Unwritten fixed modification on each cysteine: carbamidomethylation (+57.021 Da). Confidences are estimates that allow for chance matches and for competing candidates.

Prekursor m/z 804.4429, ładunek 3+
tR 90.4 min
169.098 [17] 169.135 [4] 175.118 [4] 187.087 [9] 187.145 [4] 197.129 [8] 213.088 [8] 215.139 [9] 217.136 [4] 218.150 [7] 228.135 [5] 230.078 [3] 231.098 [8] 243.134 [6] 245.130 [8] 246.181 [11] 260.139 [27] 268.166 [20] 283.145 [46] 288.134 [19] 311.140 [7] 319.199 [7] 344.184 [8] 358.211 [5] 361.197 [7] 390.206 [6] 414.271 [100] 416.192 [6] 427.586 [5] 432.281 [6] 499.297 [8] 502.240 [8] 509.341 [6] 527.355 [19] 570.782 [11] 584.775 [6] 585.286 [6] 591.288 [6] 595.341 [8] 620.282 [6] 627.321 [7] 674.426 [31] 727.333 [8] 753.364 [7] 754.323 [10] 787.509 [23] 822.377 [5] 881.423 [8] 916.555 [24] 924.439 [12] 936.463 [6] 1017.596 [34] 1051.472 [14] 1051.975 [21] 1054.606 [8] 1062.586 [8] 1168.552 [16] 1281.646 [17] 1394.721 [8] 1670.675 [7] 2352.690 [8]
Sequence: TWQSNHLGPFLLTELFLPAVK
Estimated confidence: 0.99
Mass error: +0.8 ppm
Share of listed intensity explained: 65%
Backbone bonds with an ion: 13 of 20
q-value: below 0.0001
Residues whose order the peaks leave open: T1-W2, S4-H6, L7-G8, P9-F10, P18-A19, V20-K21
Annotation:
169.098  internal-PA
187.145  internal-LT-CO
197.129  internal-LT-H2O
213.088  internal-TE-H2O
215.139  internal-LT
231.098  internal-TE
243.134  internal-EL
245.130  internal-PF
246.181  y2
260.139  a2
268.166  internal-LGP
288.134  b2
344.184  internal-LTE
358.211  internal-PFL
390.206  internal-ELF
414.271  y4
416.192  b3
502.240  b9-H2O^2+
527.355  y5
584.775  b10^2+
674.426  y6
754.323  b6
787.509  y7
916.555  y8
924.439  b8
1017.596  y9
1062.586  y19^2+
1168.552  b10
1281.646  b11
1394.721  b12

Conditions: The sample was digested using trypsin. Fragmentation was done with HCD.